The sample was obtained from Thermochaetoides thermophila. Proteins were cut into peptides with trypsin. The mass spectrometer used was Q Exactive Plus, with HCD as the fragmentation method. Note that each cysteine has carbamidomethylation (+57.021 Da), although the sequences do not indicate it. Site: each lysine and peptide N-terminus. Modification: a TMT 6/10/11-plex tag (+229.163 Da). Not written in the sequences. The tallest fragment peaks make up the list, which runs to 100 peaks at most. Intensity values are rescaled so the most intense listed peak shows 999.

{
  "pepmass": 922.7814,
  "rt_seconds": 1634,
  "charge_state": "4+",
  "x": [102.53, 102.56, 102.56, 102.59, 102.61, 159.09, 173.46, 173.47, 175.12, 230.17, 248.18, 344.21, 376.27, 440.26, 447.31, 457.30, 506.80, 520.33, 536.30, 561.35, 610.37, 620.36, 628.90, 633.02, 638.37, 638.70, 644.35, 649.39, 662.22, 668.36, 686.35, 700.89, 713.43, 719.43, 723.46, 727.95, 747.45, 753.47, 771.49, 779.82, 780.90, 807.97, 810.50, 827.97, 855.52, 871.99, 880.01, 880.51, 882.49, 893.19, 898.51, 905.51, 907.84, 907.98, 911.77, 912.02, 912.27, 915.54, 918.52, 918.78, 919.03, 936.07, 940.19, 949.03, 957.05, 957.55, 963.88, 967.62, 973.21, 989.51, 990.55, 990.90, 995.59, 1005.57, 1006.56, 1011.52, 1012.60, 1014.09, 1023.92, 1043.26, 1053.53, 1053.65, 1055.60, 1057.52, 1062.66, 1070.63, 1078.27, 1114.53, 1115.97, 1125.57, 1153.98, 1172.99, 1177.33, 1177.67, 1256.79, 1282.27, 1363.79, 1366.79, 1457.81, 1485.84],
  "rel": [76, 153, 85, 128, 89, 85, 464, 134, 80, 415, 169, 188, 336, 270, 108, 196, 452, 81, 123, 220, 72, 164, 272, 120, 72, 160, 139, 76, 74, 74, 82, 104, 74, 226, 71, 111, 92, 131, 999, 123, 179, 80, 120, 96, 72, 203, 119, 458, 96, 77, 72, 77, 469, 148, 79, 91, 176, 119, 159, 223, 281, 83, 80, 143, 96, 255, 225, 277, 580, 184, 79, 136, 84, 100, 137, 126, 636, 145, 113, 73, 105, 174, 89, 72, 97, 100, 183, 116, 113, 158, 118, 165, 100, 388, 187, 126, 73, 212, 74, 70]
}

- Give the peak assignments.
  771.49 y5, 973.21 b21+++, 907.84 b19+++, 230.17 tag ion, 376.27 y1, 919.03 precursor-NH3++++ 13C2, 967.62 y7, 719.43 b4, 918.78 precursor-NH3++++ 13C, 561.35 y3, 457.30 b2, 344.21 b1, 1053.65 y15-NH3++, 620.36 b3, 918.52 precursor-NH3++++, 1125.57 b7, 1282.27 y19++, 1011.52 b6, 779.82 y17+++, 727.95 y9-NH3++, 1005.57 b22+++, 882.49 b5, 940.19 b20+++, 990.55 y22+++, 893.19 y20+++, 1043.26 b23+++

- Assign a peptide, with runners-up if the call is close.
  1. NLYVYENPETIPRPISTFKPVPIGQK | 99%